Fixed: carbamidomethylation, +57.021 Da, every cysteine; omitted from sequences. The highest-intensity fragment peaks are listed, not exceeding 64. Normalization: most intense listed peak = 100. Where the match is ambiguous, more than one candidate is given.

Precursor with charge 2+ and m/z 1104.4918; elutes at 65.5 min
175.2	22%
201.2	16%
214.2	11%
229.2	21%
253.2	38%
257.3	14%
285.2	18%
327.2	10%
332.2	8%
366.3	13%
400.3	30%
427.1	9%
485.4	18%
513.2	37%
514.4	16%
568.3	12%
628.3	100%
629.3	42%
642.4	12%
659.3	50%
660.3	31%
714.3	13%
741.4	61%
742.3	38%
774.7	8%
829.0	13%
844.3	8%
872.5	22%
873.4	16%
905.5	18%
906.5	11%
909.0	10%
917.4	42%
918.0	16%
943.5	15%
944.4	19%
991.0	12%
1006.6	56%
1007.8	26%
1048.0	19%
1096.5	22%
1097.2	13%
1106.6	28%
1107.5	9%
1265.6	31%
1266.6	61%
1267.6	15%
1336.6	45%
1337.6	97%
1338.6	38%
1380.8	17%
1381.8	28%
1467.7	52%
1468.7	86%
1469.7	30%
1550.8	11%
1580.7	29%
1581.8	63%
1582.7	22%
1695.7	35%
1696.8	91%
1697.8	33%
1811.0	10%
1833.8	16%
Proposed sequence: DIFHDLMACVTMDNLQER
Estimated probability: 0.99
Lower-ranked matches: none found
PTMs: only the fixed ones; Molecular formula: C92H146N26O31S3; Precursor mass error: -5.4 ppm; Matched intensity: 44%; Protein match: SLIT-ROBO Rho GTPase-activating protein 2 (SRGAP2, O75044); Residues: 580-597; Taxon: Homo sapiens
Assignments: b5 at 628.3; b6 at 741.4; y8 at 1006.6; y12 at 1467.7; y5 at 659.3; y11 at 1336.6; b5 13C at 629.3; y15^2 at 917.4; b6 13C at 742.3; b4 at 513.2; y14 at 1695.7; y10 at 1265.6; y13 at 1580.7; y8 13C at 1007.8; b7 at 872.5; y1 at 175.2; b2 at 229.2; y7 at 905.5; b4 13C at 514.4; a2 at 201.2; b8 at 943.5; y5-NH3 at 642.4; y7 13C at 906.5; a7 at 844.3

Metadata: The study's record names Homo sapiens and Human coronavirus OC43. enzyme=trypsin. Fragmentation by HCD; spectra measured on Orbitrap Fusion Lumos. Expect fragment mass errors of up to 0.5 m/z.